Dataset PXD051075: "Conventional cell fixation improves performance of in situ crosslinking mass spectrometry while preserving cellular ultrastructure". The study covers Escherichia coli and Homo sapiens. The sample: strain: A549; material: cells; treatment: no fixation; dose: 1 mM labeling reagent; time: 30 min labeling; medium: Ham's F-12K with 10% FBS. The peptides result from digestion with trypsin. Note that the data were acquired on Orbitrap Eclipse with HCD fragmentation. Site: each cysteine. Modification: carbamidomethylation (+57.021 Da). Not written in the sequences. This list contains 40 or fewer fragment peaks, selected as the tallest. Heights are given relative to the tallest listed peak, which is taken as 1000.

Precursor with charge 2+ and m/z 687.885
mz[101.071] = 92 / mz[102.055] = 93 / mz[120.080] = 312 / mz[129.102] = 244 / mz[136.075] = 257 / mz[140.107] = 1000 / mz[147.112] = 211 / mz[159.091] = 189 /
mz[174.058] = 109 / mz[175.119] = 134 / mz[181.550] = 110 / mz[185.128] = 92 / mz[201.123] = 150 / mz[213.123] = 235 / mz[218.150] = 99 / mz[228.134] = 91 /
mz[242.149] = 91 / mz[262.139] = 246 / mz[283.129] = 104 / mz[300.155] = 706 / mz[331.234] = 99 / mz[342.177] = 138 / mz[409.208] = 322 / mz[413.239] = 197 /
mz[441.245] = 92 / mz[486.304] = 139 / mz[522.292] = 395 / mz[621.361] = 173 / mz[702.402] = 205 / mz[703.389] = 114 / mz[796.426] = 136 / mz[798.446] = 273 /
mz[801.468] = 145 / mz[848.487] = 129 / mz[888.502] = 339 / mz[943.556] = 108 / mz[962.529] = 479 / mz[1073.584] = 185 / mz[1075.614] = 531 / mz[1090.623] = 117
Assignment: DK(prop)LNNLVLFDK - probable
Molecular formula: C63H103N15O19
Theoretical neutral mass: 1373.7555 Da
Share of listed intensity explained: 49%
From protein: Small ribosomal subunit protein eS25 (RPS25, P62851)
Precursor neutral mass: 1373.755 Da
Stretches of unproven order: D1-K2, N5-L6
Labelled peaks:
mz[101.071] = 92 [?] / mz[102.055] = 93 [?] / mz[120.080] = 312 [immonium F] / mz[129.102] = 244 [y1-H2O] / mz[136.075] = 257 [?] / mz[140.107] = 1000 [?] / mz[147.112] = 211 [y1] / mz[159.091] = 189 [?] /
mz[174.058] = 109 [?] / mz[175.119] = 134 [?] / mz[181.550] = 110 [?] / mz[185.128] = 92 [?] / mz[201.123] = 150 [?] / mz[213.123] = 235 [?] / mz[218.150] = 99 [?] / mz[228.134] = 91 [int LN] /
mz[242.149] = 91 [?] / mz[262.139] = 246 [y2] / mz[283.129] = 104 [b2-NH3] / mz[300.155] = 706 [b2] / mz[331.234] = 99 [?] / mz[342.177] = 138 [int LNN] / mz[409.208] = 322 [y3] / mz[413.239] = 197 [b3] /
mz[441.245] = 92 [int NNLV] / mz[486.304] = 139 [?] / mz[522.292] = 395 [y4] / mz[621.361] = 173 [y5] / mz[702.402] = 205 [?] / mz[703.389] = 114 [?] / mz[796.426] = 136 [?] / mz[798.446] = 273 [?] /
mz[801.468] = 145 [?] / mz[848.487] = 129 [y7] / mz[888.502] = 339 [?] / mz[943.556] = 108 [?] / mz[962.529] = 479 [y8] / mz[1073.584] = 185 [?] / mz[1075.614] = 531 [y9] / mz[1090.623] = 117 [?]